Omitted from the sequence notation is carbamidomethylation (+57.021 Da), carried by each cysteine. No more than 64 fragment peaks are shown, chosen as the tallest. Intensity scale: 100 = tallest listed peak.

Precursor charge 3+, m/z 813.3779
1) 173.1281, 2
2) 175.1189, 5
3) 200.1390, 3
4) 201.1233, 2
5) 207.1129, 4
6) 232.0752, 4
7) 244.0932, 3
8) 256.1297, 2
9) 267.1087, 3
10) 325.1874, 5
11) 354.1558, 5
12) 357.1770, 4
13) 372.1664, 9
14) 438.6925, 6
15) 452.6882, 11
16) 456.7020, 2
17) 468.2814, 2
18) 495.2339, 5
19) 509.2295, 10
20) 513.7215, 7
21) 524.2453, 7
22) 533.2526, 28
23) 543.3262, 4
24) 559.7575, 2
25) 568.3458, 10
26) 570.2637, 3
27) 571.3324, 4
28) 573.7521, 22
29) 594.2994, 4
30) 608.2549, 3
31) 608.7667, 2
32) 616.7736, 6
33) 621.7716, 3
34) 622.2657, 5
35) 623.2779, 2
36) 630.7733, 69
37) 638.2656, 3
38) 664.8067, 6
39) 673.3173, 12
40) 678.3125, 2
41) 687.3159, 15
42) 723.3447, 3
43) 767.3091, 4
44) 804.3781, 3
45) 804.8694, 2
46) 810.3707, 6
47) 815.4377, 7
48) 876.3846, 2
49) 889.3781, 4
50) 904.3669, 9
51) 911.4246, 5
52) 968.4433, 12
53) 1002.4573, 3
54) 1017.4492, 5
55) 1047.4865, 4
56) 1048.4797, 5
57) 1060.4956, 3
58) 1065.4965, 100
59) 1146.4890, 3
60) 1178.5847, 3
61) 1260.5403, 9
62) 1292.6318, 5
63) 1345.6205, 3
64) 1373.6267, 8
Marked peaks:
y1 +R: 175.1189
y5: 594.2994
y6 +E: 723.3447
y7 +S: 810.3707
y8 +T: 911.4246
y9 +G: 968.4433
y10 +P: 1065.4965
y10++: 533.2526
y11 +I: 1178.5847
y12 +N: 1292.6318
b3 +SFH: 372.1664
b4 +H: 509.2295
b5 +E: 638.2656
b6 +E: 767.3091
b7 +H: 904.3669
b7++: 452.6882
b8 +L: 1017.4492
b9 +E: 1146.4890
b9++: 573.7521
b10 +N: 1260.5403
b10++: 630.7733
b11 +I: 1373.6267
b11++: 687.3159
y10-H2O: 1047.4865
y10-NH3: 1048.4797
y10-H2O++: 524.2453
b3-H2O: 354.1558
b10-H2O++: 621.7716
b10-NH3++: 622.2657
b11-H2O++: 678.3125
a2: 207.1129
a11: 1345.6205
EN internal: 244.0932
PGT internal: 256.1297
HE internal: 267.1087
NIP internal: 325.1874
LEN internal: 357.1770
Best candidate: SFHHEEHLENIPGTSENSAFR
Probability: 99%
Modifications: none
Chemical formula: C105H152N32O36
Calculated monoisotopic mass: 2437.1047 Da
Precursor error: +2.9 ppm
Share of listed intensity explained: 78%
Backbone bonds with an ion: 15 of 20
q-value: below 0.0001
Protein match: Bone morphogenetic protein 4 (BMP4, P12644)
Residues the ladder does not order: S1-H3, N17-F20

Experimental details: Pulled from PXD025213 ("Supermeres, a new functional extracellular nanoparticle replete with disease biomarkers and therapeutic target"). Source species: Homo sapiens. Proteins were proteolysed with trypsin. Spectra were recorded on Q Exactive Plus using HCD fragmentation.